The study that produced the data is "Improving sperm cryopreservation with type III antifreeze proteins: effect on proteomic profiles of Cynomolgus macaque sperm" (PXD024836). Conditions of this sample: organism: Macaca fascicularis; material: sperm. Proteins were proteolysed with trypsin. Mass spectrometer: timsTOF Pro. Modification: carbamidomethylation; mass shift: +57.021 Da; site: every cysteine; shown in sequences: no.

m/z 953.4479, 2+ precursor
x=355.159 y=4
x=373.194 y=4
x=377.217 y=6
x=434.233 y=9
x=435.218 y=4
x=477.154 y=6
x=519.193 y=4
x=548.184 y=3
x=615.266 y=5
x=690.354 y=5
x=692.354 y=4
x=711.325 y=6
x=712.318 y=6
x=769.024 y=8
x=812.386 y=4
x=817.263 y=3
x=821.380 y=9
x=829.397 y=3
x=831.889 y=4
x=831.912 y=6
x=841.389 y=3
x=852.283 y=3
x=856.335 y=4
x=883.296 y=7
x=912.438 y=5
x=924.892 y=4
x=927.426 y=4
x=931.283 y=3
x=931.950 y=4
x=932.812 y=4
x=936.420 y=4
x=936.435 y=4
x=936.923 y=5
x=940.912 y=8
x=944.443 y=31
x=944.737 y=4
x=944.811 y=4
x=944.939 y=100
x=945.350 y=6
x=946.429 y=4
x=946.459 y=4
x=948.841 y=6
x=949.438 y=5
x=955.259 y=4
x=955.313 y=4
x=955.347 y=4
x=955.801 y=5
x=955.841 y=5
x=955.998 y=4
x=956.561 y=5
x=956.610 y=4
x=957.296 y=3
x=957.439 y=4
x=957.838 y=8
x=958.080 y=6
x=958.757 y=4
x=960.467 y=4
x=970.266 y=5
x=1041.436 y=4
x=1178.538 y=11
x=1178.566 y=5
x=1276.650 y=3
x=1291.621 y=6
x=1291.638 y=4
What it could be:
1. QDKDQLTQQMQQGTTR, 0.99
Calculated mass: 1904.9010 Da
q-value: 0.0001
Measured neutral mass: 1904.881 Da
Peak labels: 944.939 parent-NH3 2+, 944.443 parent-H2O 2+, 821.380 y7, 434.233 y4, 711.325 b6-NH3, 377.217 y3, 831.912 y14 2+, 949.438 y8, 615.266 b5, 690.354 y6, 1178.566 y10, 1291.638 y11, 355.159 b3-NH3, 812.386 b7-NH3, 829.397 b7